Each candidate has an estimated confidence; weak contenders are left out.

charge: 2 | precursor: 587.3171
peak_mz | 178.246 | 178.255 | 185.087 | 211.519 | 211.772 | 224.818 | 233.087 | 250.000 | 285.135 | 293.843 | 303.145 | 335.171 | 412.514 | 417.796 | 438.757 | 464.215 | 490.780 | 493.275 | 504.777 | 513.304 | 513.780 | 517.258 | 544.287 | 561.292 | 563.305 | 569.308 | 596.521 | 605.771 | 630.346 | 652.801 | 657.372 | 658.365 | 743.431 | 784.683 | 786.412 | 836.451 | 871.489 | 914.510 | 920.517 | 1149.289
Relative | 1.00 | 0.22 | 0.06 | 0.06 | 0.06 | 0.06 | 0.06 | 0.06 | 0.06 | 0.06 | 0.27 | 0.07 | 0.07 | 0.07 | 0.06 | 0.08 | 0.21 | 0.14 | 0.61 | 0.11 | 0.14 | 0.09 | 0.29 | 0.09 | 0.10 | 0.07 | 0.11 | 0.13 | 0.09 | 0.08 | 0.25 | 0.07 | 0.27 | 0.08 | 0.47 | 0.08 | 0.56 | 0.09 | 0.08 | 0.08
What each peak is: y2-H2O 285.135, y2 303.145, y8++ 493.275, b9++ 504.777, b5 517.258, y4 544.287, b6 630.346, y5 657.372, b7 743.431, y6 786.412, b8 871.489, y7 914.510
Candidate: STAKEIIQHF
How sure: almost certain
PTMs: none
Calculated monoisotopic mass: 1172.6190 Da
Precursor mass error: +0.6 ppm
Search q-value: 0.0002
Protein match: tRNA (cytidine(32)/guanosine(34)-2'-O)-methyltransferase (FTSJ1, Q9UET6)
Position in protein: 96-105
Taxon: Homo sapiens
Order not shown by the fragments: S1-T2

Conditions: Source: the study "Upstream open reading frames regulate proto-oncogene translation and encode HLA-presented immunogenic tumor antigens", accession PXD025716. Sample from Homo sapiens. Recorded for this sample: material: CD34-enriched hematopoietic progenitor cells from mobilized blood; clinical group: benign (no hematological malignancy); extract: HLA class I peptides (W6/32 immunoaffinity); method: nano-LC-MS/MS, Orbitrap Fusion Lumos, CID, positive. The experiment did not involve protease digestion of the sample. Fragmentation method: CID.